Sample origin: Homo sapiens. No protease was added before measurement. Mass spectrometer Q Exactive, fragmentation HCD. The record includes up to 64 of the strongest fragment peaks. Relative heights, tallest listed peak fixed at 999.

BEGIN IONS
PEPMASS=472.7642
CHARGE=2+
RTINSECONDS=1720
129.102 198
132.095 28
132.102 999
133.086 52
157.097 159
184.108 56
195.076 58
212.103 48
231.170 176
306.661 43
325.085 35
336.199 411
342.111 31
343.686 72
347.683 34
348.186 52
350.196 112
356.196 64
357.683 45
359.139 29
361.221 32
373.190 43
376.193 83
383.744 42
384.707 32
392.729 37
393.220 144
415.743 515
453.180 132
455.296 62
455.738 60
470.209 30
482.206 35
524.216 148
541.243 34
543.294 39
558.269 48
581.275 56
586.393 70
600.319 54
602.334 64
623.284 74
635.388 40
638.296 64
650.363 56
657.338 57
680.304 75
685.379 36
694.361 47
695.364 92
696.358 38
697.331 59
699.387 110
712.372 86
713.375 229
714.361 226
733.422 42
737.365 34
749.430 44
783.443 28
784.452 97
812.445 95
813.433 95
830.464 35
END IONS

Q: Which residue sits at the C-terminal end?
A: Residue: leucine or isoleucine (L/I).

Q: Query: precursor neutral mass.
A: It is 943.514 Da, since (m/z − 1.00728) × 2 gives that value.

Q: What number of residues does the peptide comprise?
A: Length: 9 residues.

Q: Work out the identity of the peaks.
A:
132.102  y1
231.170  y2
586.393  y6
733.422  y7
415.743  y8^2+
212.103  b2
359.139  b3
558.269  b5
657.338  b6
714.361  b7
357.683  b7^2+
813.433  b8
383.744  y8-CH4SO^2+
195.076  b2-NH3
342.111  b3-NH3
470.209  b4-NH3
541.243  b5-NH3
650.363  b7-CH4SO
696.358  b7-H2O
697.331  b7-NH3
749.430  b8-CH4SO
184.108  a2
129.102  internal VG-CO
157.097  internal VG
373.190  internal PM[Oxidation]K
543.294  internal PM[Oxidation]KAV
600.319  internal PM[Oxidation]KAVG

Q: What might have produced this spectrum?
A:
* NPM[Oxidation]KAVGVL [high]